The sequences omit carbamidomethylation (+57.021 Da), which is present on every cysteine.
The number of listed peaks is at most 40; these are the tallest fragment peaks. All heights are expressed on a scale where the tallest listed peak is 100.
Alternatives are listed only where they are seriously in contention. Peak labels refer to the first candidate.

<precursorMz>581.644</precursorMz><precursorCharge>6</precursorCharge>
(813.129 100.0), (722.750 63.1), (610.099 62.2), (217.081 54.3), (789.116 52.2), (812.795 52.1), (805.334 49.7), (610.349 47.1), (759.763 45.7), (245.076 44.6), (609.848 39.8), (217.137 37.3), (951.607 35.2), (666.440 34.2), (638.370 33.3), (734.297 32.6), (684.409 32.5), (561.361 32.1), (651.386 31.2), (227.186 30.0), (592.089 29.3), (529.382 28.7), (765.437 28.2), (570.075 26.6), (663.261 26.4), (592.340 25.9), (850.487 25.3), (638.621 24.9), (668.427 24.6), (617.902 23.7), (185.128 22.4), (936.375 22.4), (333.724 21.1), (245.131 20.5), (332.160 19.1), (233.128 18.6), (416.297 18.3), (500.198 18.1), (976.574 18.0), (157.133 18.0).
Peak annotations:
- y3, 416.297
- y4, 529.382
- y5, 666.440
- y5^2, 333.724
- y8, 951.607
- y10^2, 561.361
- y11^2, 617.902
- y12^2, 668.427
- y17^2, 976.574
- y17^3, 651.386
- y18^3, 684.409
- y19^3, 722.750
- y20^3, 765.437
- y21^3, 789.116
- y22^3, 812.795
- y23^3, 850.487
- b2, 245.076
- b5, 500.198
- b6, 663.261
- b7, 734.297
- b8, 805.334
- b9, 936.375
- a2, 217.081
- internal-LA-CO, 157.133
- internal-LA, 185.128
- internal-ML-CO, 217.137
- internal-ML, 245.131
- internal-PYA, 332.160
- y22^3+i, 813.129
Call: DEASPYAAMLAAQDVAEKCKTLGITALHIKLR
Match confidence: 99%
Chemical formula: C152H254N42O47S2
Monoisotopic mass: 3483.8218 Da
Matched intensity: 72%
Backbone bonds with an ion: 19 of 31
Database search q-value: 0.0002
Protein match: Small ribosomal subunit protein uS11A (RpS14a, C0HKA0)
Species: Drosophila melanogaster

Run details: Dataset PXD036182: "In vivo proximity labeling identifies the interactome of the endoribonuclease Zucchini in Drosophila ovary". Sample: Drosophila melanogaster. Ovaries lysed in SDS, acetone precipitated, urea denatured, reduced, alkylated, trypsin digested; biotinylated peptides enriched on streptavidin beads and eluted with acetonitrile/TFA; label-free LC-MS/MS on Orbitrap Eclipse. The digest was prepared with trypsin. MS/MS on Orbitrap Eclipse, fragmentation by HCD.